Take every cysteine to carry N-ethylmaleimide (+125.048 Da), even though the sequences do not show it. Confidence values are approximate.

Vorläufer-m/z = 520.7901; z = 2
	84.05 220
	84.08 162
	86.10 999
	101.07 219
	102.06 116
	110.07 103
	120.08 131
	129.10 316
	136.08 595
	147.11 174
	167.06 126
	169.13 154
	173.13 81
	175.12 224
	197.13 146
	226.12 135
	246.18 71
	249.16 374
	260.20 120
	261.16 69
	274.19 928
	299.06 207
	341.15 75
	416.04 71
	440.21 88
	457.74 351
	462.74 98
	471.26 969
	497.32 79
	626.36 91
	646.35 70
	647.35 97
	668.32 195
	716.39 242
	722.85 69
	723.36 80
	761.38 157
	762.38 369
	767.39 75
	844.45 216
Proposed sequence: VPQDVIDVR, 99%
Modified residues: none
Elemental formula: C45H77N13O15
Theoretical neutral mass: 1039.5662 Da
Matched intensity: 55%
Cleavages seen: 6 of 8
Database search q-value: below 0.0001
Order taken from the database: V5-D7
Annotation:
175.12,y1+
274.19,y2+
716.39,y6+
844.45,y7+
471.26,y8++
197.13,b2+
440.21,b4+
767.39,b7+
462.74,y8-NH3++
169.13,a2+
226.12,internal-PQ
341.15,internal-PQD
668.32,internal-PQDVID
84.05,immonium Q-NH3
86.10,immonium L/I
101.07,immonium Q

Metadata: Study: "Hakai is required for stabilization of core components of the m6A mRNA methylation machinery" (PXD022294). The sample comes from Drosophila melanogaster. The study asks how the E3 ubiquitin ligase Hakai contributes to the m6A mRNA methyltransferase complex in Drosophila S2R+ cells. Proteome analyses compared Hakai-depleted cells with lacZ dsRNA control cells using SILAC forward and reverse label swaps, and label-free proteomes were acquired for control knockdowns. Experimental condition: strain: S2R+; material: cells; genotype: control knockdown (lacZ dsRNA). The peptides result from digestion with trypsin. Spectra were acquired by HCD fragmentation; the instrument was Q Exactive Plus.